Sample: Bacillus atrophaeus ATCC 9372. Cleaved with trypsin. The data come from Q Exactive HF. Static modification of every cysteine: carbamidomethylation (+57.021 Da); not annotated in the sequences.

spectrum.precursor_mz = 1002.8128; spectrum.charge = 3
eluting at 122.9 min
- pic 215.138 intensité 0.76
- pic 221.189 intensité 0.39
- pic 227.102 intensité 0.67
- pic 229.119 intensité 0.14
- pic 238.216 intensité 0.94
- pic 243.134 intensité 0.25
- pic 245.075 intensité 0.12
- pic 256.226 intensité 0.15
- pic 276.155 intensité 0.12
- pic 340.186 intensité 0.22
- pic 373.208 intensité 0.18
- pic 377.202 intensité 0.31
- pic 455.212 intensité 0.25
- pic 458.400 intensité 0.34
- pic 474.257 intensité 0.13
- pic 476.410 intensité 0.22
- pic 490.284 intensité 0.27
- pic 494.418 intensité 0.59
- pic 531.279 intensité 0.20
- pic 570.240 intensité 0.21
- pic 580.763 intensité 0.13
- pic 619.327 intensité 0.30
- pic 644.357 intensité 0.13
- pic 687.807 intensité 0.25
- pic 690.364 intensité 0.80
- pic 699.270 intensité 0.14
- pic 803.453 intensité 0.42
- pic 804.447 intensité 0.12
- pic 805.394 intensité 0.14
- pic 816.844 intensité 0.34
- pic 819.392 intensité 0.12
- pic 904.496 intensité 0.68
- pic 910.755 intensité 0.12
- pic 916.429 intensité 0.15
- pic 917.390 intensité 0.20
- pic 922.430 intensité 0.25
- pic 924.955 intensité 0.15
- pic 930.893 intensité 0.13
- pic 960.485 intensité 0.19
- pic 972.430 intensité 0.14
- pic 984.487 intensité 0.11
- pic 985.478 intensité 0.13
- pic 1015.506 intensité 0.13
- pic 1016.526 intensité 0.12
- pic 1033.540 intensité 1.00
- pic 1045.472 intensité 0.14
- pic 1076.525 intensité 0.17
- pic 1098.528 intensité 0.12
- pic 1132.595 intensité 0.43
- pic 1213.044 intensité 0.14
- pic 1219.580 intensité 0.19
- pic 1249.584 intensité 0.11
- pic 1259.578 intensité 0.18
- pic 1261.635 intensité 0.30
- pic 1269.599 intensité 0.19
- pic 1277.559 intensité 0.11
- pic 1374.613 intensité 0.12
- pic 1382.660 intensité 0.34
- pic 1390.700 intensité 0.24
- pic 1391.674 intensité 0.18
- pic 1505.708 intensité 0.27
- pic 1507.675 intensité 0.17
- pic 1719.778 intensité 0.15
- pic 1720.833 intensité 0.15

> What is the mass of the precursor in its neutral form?
Subtract 1.00728 from the m/z and multiply the result by 3: 3005.417 Da.

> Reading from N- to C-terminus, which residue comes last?
K (lysine).

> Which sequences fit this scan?
ELPELDDEFAKDVDEEVETLAELTEK (0.99)

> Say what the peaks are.
215.138 -> a2; 227.102 -> internal-PE; 229.119 -> internal-LD; 243.134 -> b2; 245.075 -> internal-DE; 276.155 -> y2; 340.186 -> b3; 377.202 -> y3; 455.212 -> internal-PELD; 490.284 -> y4; 570.240 -> internal-PELDD; 619.327 -> y5; 690.364 -> y6; 803.453 -> y7; 904.496 -> y8; 1016.526 -> y9-NH3; 1033.540 -> y9; 1132.595 -> y10; 1213.044 -> y21²⁺; 1261.635 -> y11; 1269.599 -> y22²⁺; 1382.660 -> y24²⁺; 1390.700 -> y12; 1505.708 -> y13

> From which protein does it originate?
Trigger factor (tig, A0ABM5LZT8), residues 246 to 271.